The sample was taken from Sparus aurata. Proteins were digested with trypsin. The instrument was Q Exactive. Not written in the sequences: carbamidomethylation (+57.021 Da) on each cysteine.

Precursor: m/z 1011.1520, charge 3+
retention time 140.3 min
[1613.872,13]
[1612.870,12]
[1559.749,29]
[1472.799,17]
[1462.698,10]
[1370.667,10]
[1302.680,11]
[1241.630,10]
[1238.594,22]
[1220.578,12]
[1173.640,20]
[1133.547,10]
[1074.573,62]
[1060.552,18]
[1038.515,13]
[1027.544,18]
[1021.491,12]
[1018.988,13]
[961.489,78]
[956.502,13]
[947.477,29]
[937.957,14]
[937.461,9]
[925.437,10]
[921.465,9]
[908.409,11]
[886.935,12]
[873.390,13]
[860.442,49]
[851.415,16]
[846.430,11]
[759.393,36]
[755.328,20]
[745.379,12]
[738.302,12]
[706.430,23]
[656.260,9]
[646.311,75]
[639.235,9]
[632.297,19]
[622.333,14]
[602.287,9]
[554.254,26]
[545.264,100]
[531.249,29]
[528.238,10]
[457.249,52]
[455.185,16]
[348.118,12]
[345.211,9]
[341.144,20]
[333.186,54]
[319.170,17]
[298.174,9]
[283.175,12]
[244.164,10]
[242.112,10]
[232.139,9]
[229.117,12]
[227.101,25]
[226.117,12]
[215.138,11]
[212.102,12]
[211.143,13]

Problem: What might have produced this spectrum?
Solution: SNPENNVGLITMANNCEVLTTLTPDTGR
How sure: high, 99%

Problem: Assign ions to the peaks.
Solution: y2 at 232.139, y3 at 333.186, y5 at 545.264, y6 at 646.311, y7 at 759.393, y8 at 860.442, y9 at 961.489, y10 at 1074.573, y11 at 1173.640, y12 at 1302.680, b6 at 656.260, b7 at 755.328, b9 at 925.437, b10 at 1038.515, y5-NH3 at 528.238, b6-NH3 at 639.235, b7-NH3 at 738.302, b9-NH3 at 908.409, b10-NH3 at 1021.491, internal-NP at 212.102, internal-IT at 215.138, internal-PE at 227.101, internal-EV at 229.117, internal-NPE at 341.144, internal-NPEN at 455.185, internal-PENNV at 554.254

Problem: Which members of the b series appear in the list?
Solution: b6, b7, b9 and b10.

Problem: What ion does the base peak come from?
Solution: That peak, m/z 545.264, is y5: the last 5 residues (PDTGR), charge 1+.